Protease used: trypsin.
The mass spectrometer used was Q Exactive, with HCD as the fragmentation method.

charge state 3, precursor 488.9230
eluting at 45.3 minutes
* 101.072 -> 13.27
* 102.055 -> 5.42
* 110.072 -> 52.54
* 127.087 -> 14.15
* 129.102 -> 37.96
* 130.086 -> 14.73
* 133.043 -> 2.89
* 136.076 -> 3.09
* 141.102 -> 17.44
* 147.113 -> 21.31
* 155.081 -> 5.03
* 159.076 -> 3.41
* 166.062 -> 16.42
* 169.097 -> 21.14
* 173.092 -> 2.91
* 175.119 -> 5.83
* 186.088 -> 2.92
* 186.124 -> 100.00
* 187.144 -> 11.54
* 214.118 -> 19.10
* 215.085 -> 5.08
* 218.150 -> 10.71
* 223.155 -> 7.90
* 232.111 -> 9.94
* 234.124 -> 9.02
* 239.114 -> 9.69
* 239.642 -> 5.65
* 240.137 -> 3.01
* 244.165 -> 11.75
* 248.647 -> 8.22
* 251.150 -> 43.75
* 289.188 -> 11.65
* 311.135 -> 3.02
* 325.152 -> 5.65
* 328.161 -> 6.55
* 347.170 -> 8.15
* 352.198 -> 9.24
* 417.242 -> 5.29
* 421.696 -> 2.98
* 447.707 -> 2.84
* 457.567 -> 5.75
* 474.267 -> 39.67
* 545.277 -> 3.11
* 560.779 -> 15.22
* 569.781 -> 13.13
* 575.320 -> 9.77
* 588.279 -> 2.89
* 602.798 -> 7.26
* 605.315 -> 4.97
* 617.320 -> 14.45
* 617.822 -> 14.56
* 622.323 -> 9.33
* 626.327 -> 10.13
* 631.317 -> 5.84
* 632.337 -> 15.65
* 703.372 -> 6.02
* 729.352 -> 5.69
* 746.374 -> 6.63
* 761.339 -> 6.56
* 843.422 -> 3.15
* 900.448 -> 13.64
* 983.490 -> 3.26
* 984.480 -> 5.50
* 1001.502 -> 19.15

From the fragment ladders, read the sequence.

Precursor at m/z 488.9230 and 3+, hence neutral mass 1463.747 Da.

Reading the y ions from the C-terminus, with water plus a proton (19.018) as the start:
y1 147.113: +128.095 = K
y2 218.150: +71.037 = A
y3 289.188: +71.038 = A
y4 417.242: +128.054 = Q
y5 474.267: +57.025 = G
y6 575.320: +101.053 = T
y7 632.337: +57.017 = G
y8 746.374: +114.037 = N
y9 843.422: +97.048 = P
y10 900.448: +57.026 = G
y11 1001.502: +101.054 = T
Beyond the last y ion, up to the whole peptide (MH+): 463.25 = a stretch that the mass alone does not identify

Beginning at a proton (1.007), read the b ions from the N-terminus:
b2 214.118: +213.111 = a gap that may be G + R, or N + V (this step gives no order)
b 622.323: +408.205 = a stretch that the mass alone does not identify

Between the cleavages of b 214.118 and y 1001.502, by the precursor mass: 250.14 = a gap that may be H + L/I (this step gives no order)

So far the sequence reads <213.111><250.14>TGPNGTGQAAK, with masses in place of the unread parts.

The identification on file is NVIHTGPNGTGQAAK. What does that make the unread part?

- NV: calculated 213.111, observed 213.111
- IH: calculated 250.143, observed 250.14
Peptide mass: 1463.748 Da (calculated).

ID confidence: very strong
Peak assignments: 101.072: immonium Q; 110.072: immonium H; 127.087: internal GP-CO; 129.102: y1-H2O; 130.086: y1-NH3; 147.113: y1; 155.081: internal GP; 159.076: internal TG; 186.088: internal GQ; 186.124: a2; 214.118: b2; 218.150: y2; 223.155: internal IH-CO; 239.114: internal HT; 251.150: internal IH; 289.188: y3; 328.161: internal GQAA; 352.198: internal IHT; 417.242: y4; 474.267: y5; 560.779: y12-H2O^2; 569.781: y12^2; 575.320: y6; 605.315: b6-NH3; 617.320: y13-H2O^2; 617.822: y13-NH3^2; 622.323: b6; 626.327: y13^2; 632.337: y7; 729.352: y8-NH3; 746.374: y8; 843.422: y9; 900.448: y10; 983.490: y11-H2O; 984.480: y11-NH3; 1001.502: y11